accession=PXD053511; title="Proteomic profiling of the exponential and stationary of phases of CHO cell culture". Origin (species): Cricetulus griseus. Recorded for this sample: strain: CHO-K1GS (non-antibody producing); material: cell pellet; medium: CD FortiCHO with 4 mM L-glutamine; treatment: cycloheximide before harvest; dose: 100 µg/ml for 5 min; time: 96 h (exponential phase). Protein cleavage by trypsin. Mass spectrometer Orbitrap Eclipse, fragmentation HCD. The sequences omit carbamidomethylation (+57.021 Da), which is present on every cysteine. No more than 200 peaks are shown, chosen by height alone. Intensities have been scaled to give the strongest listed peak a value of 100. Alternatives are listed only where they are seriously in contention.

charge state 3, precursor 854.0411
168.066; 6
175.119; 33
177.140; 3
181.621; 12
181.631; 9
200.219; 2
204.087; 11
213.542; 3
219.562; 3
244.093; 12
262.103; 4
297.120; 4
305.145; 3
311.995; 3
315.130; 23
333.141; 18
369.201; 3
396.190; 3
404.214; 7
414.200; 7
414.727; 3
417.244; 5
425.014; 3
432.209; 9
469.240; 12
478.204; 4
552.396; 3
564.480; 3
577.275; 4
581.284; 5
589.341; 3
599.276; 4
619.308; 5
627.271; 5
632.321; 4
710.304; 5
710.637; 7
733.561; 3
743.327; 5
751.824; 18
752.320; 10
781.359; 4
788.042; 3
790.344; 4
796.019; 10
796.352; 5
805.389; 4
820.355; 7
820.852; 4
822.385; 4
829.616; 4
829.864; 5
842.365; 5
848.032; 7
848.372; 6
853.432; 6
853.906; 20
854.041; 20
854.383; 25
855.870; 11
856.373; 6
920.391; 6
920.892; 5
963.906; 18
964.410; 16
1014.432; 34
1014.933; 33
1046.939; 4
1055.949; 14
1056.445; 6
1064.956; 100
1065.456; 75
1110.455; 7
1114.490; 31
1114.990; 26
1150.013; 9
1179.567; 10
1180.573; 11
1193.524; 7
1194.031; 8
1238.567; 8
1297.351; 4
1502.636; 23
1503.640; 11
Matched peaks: 175.119 (y1), 417.244 (y3), 619.308 (y5), 1110.455 (y10), 1502.636 (y14), 751.824 (y14²⁺), 820.355 (y15²⁺), 855.870 (y16²⁺), 920.391 (y17²⁺), 963.906 (y18²⁺), 1014.432 (y19²⁺), 1064.956 (y20²⁺), 1114.490 (y21²⁺), 1150.013 (y22²⁺), 1193.524 (y23²⁺), 796.019 (y23³⁺), 262.103 (b3), 333.141 (b4), 432.209 (b5), 1055.949 (y20-H2O²⁺), 244.093 (b3-H2O), 315.130 (b4-H2O), 414.200 (b5-H2O), 305.145 (a4), 404.214 (a5), 848.032 (p-H2O³⁺), 854.041 (p³⁺), 752.320 (y14²⁺ 13C), 796.352 (y23³⁺ 13C), 820.852 (y15²⁺ 13C), 848.372 (p-H2O³⁺ 13C), 854.383 (p³⁺ 13C), 856.373 (y16²⁺ 13C), 920.892 (y17²⁺ 13C), 964.410 (y18²⁺ 13C), 1014.933 (y19²⁺ 13C), 1056.445 (y20-H2O²⁺ 13C), 1065.456 (y20²⁺ 13C), 1114.990 (y21²⁺ 13C), 1194.031 (y23²⁺ 13C), 1503.640 (y14 13C)
Candidate sequences: {"SSSAVTTSEAHPSAHSSSDDSDLER": "99%"}
PTMs: none; Chemical formula: C100H158N32O47; Theoretical neutral mass: 2559.0957 Da; Mass error: +2.2 ppm; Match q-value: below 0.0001; Neutral mass: 2559.101 Da